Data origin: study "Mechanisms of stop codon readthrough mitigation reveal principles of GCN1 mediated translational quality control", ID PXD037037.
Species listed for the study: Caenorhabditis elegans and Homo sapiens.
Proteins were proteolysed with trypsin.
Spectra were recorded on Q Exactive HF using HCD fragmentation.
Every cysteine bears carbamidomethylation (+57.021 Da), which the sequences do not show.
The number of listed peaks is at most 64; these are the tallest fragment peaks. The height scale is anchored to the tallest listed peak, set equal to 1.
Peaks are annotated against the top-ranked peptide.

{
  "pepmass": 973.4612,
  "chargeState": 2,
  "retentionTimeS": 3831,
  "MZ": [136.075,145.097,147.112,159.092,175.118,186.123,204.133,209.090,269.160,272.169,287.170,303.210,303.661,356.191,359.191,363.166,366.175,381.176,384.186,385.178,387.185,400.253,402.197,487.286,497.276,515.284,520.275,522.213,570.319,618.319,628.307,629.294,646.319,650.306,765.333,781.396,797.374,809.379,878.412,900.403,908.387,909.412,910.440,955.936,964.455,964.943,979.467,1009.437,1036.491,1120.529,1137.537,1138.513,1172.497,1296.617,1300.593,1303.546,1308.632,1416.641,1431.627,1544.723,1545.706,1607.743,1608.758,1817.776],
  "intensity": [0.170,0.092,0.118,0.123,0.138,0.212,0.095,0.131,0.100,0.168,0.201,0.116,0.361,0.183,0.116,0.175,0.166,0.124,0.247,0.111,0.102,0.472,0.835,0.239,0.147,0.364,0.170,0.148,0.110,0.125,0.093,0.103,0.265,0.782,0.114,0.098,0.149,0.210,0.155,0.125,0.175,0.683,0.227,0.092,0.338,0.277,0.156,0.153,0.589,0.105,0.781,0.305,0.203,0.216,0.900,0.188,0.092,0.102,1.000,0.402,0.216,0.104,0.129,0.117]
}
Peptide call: none found
Precursor neutral mass: 1944.908 Da